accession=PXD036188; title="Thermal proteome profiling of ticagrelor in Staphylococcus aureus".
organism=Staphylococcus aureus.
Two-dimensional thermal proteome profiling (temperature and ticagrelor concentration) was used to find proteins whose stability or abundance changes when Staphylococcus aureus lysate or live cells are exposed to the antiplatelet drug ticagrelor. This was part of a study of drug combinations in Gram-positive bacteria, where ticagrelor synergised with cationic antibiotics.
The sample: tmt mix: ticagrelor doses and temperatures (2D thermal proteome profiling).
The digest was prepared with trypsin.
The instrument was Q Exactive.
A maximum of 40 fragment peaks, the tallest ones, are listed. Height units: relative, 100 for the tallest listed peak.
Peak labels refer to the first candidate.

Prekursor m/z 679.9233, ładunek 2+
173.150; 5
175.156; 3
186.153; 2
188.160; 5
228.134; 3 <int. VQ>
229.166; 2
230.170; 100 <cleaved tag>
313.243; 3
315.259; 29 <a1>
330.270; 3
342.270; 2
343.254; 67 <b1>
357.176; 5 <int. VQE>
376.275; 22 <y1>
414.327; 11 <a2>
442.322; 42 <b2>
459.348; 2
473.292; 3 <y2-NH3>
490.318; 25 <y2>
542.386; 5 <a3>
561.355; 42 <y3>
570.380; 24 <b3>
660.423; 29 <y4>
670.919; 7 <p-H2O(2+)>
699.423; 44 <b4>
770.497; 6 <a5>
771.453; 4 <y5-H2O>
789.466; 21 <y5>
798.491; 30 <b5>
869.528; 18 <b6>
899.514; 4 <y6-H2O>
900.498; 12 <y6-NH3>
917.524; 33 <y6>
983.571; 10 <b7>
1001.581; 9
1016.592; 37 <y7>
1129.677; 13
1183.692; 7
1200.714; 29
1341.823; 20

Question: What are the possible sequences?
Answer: (+229.16)-LVQEVANK(+229.16)
Confidence in the match: almost certain, 99%

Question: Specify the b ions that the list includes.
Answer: b1, b2, b3, b4, b5, b6 and b7.

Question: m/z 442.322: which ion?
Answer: The ion at m/z 442.322 is b2, corresponding to the first 2 residues (LV), charge 1+.

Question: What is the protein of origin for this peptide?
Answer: Chaperonin GroEL (groEL, Q08854), residues 72 to 79; it is shared, with other genes numbering 4.